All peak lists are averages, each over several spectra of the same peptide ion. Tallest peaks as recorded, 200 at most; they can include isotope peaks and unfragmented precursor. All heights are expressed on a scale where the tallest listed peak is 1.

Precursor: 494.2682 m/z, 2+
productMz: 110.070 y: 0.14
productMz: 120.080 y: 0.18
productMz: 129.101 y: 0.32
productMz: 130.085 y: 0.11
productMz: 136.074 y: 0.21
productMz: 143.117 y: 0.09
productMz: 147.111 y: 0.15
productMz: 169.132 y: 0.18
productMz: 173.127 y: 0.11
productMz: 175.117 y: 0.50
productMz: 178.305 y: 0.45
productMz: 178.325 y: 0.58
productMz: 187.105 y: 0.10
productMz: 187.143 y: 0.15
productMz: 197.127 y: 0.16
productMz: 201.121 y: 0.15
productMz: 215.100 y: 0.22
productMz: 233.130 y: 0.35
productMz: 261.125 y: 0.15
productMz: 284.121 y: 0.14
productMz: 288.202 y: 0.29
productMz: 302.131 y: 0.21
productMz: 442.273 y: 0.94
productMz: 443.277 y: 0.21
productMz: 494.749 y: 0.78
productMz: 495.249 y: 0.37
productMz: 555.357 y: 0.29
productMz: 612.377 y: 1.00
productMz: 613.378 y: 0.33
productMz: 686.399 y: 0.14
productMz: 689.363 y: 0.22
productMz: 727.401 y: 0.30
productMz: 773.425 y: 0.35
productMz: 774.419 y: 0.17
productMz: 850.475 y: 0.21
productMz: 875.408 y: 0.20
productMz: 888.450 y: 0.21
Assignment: VDSMIPIGR
ID confidence: 99%
Formula: C42H74N12O13S | Calculated mass: 986.5219 Da | Share of listed intensity explained: 33% | Backbone bonds with an ion: 6 of 8
Marked peaks: 175.12 -> y1 +R | 442.27 -> y4 +PIG | 555.36 -> y5 +I | 686.40 -> y6 +M | 773.43 -> y7 +S | 888.45 -> y8 +D | 215.10 -> b2 +VD | 302.13 -> b3 +S | 284.12 -> b3-H2O | 187.11 -> a2 | 443.28 -> y4+i | 774.42 -> y7+i

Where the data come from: The sample under study is from Escherichia coli. The data were collected using HCD fragmentation.